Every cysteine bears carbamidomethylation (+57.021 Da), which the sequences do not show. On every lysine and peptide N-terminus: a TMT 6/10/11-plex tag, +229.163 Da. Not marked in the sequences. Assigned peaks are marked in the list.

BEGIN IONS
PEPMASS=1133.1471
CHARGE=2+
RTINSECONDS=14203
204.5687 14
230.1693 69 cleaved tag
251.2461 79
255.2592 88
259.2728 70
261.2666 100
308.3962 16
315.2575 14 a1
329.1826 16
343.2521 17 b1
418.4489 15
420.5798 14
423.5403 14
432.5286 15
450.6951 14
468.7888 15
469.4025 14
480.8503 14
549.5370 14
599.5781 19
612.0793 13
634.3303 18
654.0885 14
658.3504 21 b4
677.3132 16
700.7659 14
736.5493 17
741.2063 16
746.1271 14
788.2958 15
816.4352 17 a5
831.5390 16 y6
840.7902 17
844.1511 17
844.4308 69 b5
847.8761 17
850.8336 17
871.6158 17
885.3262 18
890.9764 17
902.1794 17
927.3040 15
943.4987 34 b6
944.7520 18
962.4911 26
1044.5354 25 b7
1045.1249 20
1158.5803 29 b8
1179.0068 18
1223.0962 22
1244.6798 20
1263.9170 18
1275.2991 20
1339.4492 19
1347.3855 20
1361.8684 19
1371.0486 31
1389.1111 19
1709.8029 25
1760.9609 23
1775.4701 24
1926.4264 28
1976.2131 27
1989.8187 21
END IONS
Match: IGEEWVTNLYALTGLK
Confidence: 90%
Precursor error: -1.1 ppm
Matched intensity: 20%
Backbone bonds with an ion: 7 of 15
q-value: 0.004
Source protein: Alpha-1,4 glucan phosphorylase (MGAL_10B047227, A0A8B6CW94)
Position in protein: 509-524
Organism: Mytilus galloprovincialis
Observed mass: 2264.280 Da
Residues whose order the peaks leave open: G2-E4, L9-Y10, A11-K16

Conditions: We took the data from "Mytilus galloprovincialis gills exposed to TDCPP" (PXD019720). The sample was prepared from Mytilus galloprovincialis. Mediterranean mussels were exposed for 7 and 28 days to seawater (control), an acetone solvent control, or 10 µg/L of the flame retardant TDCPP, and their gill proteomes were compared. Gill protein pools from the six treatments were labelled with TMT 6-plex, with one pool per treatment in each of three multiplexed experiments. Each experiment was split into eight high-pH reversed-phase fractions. Sample details: run type: fraction series; material: gills; mixed conditions: control, solvent control (acetone) and TDCPP 10 µg/L at 7 and 28 days; extract: high pH reversed-phase peptide fraction; fraction: fraction 8. Proteins were digested with trypsin. Spectrometer: LTQ Orbitrap Elite.